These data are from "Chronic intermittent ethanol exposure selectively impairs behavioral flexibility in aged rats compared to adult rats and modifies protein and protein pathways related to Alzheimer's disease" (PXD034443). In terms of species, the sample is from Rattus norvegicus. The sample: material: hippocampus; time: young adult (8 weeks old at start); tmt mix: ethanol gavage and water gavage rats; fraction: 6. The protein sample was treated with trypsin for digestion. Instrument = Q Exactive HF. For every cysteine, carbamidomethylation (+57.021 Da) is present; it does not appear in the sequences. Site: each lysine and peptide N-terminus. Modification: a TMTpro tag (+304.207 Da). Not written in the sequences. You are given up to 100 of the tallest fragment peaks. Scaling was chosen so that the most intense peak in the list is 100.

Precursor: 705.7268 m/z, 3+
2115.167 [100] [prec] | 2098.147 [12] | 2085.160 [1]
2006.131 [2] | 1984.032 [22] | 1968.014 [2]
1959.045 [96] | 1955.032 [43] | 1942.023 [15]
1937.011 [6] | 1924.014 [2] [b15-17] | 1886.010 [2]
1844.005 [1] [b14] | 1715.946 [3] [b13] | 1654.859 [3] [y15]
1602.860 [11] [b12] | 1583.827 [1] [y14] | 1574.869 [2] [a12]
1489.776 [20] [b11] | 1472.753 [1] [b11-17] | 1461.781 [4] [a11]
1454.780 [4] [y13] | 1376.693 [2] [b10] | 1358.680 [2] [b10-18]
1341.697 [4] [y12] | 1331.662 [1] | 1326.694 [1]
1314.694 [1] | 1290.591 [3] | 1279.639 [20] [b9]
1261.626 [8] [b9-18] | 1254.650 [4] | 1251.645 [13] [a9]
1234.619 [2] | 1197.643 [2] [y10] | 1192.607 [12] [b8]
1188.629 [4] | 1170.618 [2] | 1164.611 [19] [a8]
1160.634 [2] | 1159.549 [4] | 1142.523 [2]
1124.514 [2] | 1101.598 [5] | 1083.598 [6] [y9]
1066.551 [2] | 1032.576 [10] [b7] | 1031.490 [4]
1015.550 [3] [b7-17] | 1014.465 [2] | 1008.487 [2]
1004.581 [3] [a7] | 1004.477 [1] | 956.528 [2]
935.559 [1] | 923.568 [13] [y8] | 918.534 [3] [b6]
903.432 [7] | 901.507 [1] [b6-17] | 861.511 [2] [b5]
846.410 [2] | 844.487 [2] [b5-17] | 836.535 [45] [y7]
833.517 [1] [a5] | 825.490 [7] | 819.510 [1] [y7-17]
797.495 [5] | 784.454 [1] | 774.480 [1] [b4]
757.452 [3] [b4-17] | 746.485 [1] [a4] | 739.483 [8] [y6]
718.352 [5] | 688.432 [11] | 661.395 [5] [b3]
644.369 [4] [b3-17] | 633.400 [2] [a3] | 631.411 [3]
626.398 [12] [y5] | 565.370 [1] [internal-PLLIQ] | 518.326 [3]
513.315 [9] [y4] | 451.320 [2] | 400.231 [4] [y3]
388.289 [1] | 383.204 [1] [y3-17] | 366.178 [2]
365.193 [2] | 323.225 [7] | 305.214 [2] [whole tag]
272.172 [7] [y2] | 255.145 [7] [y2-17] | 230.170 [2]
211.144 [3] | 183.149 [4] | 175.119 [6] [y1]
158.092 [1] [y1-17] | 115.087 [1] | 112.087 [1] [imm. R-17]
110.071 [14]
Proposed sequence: RAELSGNCSPLLIQPR
ID confidence: 99%
Mass error: -0.2 ppm
Matched intensity: 55%
Cleavages seen: 15 of 15
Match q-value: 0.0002
From protein: Rho GTPase-activating protein 39 (Arhgap39, A6HSD4)
Taxon: Rattus norvegicus
Stretches of unproven order: none
Another precursor seems to contribute: NVLGHMQQGGAPSPFDR, charge 3, m/z 705.70; its peaks: b2 518.326, b3 631.411, b4 688.432, y6 718.352, b5 825.490, y8 846.410, y9 903.432, b6 956.528, y10 1031.490, y11 1159.549, y12 1290.591, b10 1326.694